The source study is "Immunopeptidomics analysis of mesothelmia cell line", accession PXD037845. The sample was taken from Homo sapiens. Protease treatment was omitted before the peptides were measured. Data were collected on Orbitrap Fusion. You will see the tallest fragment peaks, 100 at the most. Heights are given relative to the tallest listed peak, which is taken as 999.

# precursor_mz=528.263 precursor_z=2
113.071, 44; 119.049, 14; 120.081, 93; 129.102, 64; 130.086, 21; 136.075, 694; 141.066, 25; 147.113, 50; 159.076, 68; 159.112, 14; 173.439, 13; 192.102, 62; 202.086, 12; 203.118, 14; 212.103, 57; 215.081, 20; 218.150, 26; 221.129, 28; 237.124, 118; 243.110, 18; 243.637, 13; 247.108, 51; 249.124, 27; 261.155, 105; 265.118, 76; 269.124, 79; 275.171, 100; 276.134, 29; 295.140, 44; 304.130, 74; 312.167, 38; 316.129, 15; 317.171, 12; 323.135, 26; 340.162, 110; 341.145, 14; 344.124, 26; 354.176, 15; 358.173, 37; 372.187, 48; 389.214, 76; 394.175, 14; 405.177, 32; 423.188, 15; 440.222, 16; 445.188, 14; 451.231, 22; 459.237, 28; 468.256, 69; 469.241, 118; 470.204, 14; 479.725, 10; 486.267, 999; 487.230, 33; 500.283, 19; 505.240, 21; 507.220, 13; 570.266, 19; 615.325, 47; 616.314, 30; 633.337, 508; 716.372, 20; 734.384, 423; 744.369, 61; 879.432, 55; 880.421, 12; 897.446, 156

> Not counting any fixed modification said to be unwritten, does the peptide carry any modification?
No modification to report.

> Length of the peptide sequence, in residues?
Number of residues: 10.

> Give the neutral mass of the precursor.
1054.511 Da, found by subtracting 1.00728 from the m/z and multiplying the difference by 2.

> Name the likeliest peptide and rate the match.
1) GTYTFPNGAK | 0.99

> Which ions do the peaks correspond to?
y1 (147.11), y2 (218.15), y3 (275.17), y4 (389.21), y5 (486.27), y5(2+) (243.64), y6 (633.34), y6(2+) (317.17), y7 (734.38), y8 (897.45), b2 (159.08), b4 (423.19), y1-H2O (129.10), y1-NH3 (130.09), y4-NH3 (372.19), y5-NH3 (469.24), y6-NH3 (616.31), y7-H2O (716.37), y8-H2O (879.43), y8-NH3 (880.42), y8-H2O(2+) (440.22), b2-H2O (141.07), b3-H2O (304.13), b4-H2O (405.18), internal PN (212.10), internal TF-CO (221.13), internal TY-CO (237.12), internal NGA (243.11), internal TY-H2O (247.11), internal TF (249.12), internal TY (265.12), internal PNG (269.12), internal PNGA (340.16), imm. F (120.08), imm. Y (136.08)

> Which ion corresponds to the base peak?
The peak at m/z 486.267 is y5: the last 5 residues (PNGAK), charge 1+.

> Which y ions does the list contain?
y1, y2, y3, y4, y5, y6, y7 and y8.

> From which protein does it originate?
MORN repeat-containing protein 2 (MORN2, Q502X0), residues 28 to 37.

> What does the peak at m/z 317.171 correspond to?
m/z 317.171 is identified as y6(2+), representing the last 6 residues (FPNGAK), charge 2+.